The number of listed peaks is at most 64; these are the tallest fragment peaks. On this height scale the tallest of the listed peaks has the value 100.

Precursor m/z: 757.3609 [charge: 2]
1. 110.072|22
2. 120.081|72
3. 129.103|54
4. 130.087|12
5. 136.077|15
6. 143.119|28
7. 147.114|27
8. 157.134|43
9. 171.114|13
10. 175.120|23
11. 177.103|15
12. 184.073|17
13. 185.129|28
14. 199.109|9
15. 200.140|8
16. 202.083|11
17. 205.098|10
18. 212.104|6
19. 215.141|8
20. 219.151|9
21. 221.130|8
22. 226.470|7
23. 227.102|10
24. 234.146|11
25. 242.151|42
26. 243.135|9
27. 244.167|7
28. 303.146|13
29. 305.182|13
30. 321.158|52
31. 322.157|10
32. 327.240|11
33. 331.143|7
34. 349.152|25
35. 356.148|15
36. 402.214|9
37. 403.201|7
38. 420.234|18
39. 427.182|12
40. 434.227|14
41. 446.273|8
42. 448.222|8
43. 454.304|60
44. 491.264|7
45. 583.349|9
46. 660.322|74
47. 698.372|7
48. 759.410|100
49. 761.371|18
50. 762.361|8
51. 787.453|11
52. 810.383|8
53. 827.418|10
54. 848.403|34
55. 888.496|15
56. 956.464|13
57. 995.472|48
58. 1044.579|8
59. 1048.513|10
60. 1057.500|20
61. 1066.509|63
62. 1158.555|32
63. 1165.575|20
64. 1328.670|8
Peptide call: GSGFVAFSTPEEASK (99%)
Modified residues: none; Elemental formula: C67H100N16O24; Calculated mass: 1512.7096 Da; Intensity explained: 46%; Measured neutral mass: 1512.707 Da
Assigned peaks:
1. 110.072|22 = ?
2. 120.081|72 = Imm-F
3. 129.103|54 = y1-H2O
4. 130.087|12 = y1-NH3
5. 136.077|15 = ?
6. 143.119|28 = ?
7. 147.114|27 = y1
8. 157.134|43 = ?
9. 171.114|13 = ?
10. 175.120|23 = ?
11. 177.103|15 = ?
12. 184.073|17 = b3-H2O
13. 185.129|28 = ?
14. 199.109|9 = ?
15. 200.140|8 = ?
16. 202.083|11 = b3
17. 205.098|10 = ?
18. 212.104|6 = ?
19. 215.141|8 = ?
20. 219.151|9 = ?
21. 221.130|8 = ?
22. 226.470|7 = ?
23. 227.102|10 = ?
24. 234.146|11 = y2
25. 242.151|42 = ?
26. 243.135|9 = ?
27. 244.167|7 = ?
28. 303.146|13 = ?
29. 305.182|13 = y3
30. 321.158|52 = a4
31. 322.157|10 = ?
32. 327.240|11 = ?
33. 331.143|7 = b4-H2O
34. 349.152|25 = b4
35. 356.148|15 = int. PEE
36. 402.214|9 = ?
37. 403.201|7 = ?
38. 420.234|18 = ?
39. 427.182|12 = int. PEEA
40. 434.227|14 = y4
41. 446.273|8 = ?
42. 448.222|8 = b5
43. 454.304|60 = ?
44. 491.264|7 = ?
45. 583.349|9 = ?
46. 660.322|74 = y6
47. 698.372|7 = ?
48. 759.410|100 = ?
49. 761.371|18 = y7
50. 762.361|8 = ?
51. 787.453|11 = ?
52. 810.383|8 = ?
53. 827.418|10 = ?
54. 848.403|34 = y8
55. 888.496|15 = ?
56. 956.464|13 = ?
57. 995.472|48 = y9
58. 1044.579|8 = ?
59. 1048.513|10 = ?
60. 1057.500|20 = ?
61. 1066.509|63 = y10
62. 1158.555|32 = ?
63. 1165.575|20 = y11
64. 1328.670|8 = ?

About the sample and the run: The protease here was trypsin. MS2 fragmentation method: HCD.